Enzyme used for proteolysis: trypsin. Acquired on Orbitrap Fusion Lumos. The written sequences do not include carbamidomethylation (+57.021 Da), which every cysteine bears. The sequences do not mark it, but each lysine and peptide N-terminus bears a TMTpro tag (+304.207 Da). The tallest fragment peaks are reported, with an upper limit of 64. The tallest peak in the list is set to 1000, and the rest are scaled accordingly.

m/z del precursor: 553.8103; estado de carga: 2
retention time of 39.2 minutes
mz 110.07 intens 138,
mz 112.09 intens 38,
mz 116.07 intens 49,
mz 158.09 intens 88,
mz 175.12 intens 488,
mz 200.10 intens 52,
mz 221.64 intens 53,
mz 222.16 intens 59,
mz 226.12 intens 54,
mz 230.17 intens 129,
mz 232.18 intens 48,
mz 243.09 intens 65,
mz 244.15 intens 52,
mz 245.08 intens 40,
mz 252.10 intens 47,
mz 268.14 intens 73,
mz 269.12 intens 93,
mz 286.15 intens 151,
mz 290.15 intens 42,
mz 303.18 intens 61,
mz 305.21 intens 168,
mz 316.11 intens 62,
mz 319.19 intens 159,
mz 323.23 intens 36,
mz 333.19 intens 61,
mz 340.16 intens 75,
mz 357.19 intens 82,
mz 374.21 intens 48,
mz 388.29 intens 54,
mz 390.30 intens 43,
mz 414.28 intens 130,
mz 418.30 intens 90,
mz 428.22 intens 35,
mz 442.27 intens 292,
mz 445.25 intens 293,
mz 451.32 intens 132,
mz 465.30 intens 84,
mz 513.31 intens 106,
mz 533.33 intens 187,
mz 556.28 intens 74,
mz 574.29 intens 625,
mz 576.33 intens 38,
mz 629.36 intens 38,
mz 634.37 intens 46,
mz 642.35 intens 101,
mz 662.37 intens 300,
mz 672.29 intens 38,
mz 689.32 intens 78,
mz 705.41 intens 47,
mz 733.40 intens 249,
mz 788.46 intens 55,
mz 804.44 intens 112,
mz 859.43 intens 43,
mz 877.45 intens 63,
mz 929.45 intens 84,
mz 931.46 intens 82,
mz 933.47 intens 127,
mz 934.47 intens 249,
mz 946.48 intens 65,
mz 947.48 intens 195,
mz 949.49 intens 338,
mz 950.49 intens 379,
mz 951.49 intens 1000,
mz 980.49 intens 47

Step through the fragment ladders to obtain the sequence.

The 2+ precursor at m/z 553.8103 corresponds to a neutral mass of 1105.606 Da.

y series, read from the C-terminus, beginning at water plus a proton (19.018):
y1 175.12: +156.10 = R
y2 303.18: +128.06 = Q
y3 374.21: +71.03 = A
y4 445.25: +71.04 = A
y5 574.29: +129.04 = E
y6 689.32: +115.03 = D
Gap between the last y ion and the whole peptide (MH+): 417.29 = L/I with the terminal +304.21

Reading from the N-terminal end, the b series starts at a proton (1.007):
b1 418.30: +417.29 = L/I with the terminal +304.21
b2 533.33: +115.03 = D
b3 662.37: +129.04 = E
b4 733.40: +71.03 = A
b5 804.44: +71.04 = A
Going from the last b ion to the whole peptide (MH+ minus water): 284.16 = possibly Q + R (order not shown)

Calculated mass 1105.605 Da; matched peptide LDEAAQR. The ladders do not distinguish L from I.

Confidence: 0.99
Peaks accounted for:
mz,ion
112.09,imm R-NH3
158.09,y1-NH3
175.12,y1
286.15,y2-NH3
303.18,y2
305.21,whole tag
316.11,int DEA
357.19,y3-NH3
374.21,y3
390.30,a1
418.30,b1
428.22,y4-NH3
445.25,y4
533.33,b2
556.28,y5-H2O
574.29,y5
634.37,a3
662.37,b3
672.29,y6-NH3
689.32,y6
705.41,a4
733.40,b4
804.44,b5